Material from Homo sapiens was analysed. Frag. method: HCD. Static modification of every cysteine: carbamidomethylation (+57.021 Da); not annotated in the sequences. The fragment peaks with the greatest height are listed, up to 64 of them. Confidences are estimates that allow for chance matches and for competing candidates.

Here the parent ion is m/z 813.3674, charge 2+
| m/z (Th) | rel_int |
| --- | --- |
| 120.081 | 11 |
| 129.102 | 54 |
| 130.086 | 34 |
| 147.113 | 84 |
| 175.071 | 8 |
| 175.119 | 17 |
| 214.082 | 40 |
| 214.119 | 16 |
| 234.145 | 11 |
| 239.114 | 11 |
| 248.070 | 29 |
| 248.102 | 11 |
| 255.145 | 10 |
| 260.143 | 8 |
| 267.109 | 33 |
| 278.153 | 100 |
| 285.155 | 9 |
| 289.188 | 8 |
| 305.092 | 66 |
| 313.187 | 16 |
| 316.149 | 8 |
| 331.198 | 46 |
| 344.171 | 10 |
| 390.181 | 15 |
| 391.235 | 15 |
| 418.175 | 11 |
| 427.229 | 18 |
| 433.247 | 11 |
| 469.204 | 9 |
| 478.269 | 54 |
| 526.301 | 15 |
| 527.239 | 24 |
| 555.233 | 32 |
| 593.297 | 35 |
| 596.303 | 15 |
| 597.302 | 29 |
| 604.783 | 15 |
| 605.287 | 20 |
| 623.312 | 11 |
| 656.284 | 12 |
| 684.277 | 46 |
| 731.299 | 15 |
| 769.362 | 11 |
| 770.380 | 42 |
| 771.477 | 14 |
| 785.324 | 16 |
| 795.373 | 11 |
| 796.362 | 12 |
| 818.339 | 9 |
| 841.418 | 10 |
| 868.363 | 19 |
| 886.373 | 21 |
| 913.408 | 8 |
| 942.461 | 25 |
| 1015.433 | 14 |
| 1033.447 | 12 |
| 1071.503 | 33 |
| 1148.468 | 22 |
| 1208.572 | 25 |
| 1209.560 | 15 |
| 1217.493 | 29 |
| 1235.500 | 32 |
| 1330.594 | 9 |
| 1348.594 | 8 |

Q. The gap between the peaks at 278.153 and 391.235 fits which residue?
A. Gap: 113.082 | Match: leucine or isoleucine (L/I) | Residue mass: 113.084

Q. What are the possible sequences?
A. SCGIHETTFN(+0.98)SIMK
Posterior probability: 99%
Also possible: none found

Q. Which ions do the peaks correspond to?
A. 147.11 is y1 | 278.15 is y2 | 391.24 is y3 | 478.27 is y4 | 593.30 is y5 | 841.42 is y7 | 942.46 is y8 | 1071.50 is y9 | 1208.57 is y10 | 604.78 is y10^2+ | 248.07 is b2 | 305.09 is b3 | 418.18 is b4 | 555.23 is b5 | 684.28 is b6 | 785.32 is b7 | 886.37 is b8 | 1033.45 is b9 | 1148.47 is b10 | 1235.50 is b11 | 1348.59 is b12 | 129.10 is y1-H2O | 130.09 is y1-NH3 | 260.14 is y2-H2O | 868.36 is b8-H2O | 1015.43 is b9-H2O | 1217.49 is b11-H2O | 390.18 is a4 | 527.24 is a5 | 656.28 is a6 | 239.11 is internal HE-CO | 267.11 is internal HE | 316.15 is internal N(+0.98)SI | 469.20 is internal HETT | 120.08 is immonium F | 605.29 is y10^2+ isotope

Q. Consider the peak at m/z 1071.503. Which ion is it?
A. The ion y9 gives the peak at m/z 1071.503; it corresponds to the last 9 residues (ETTFNSIMK), charge 1+.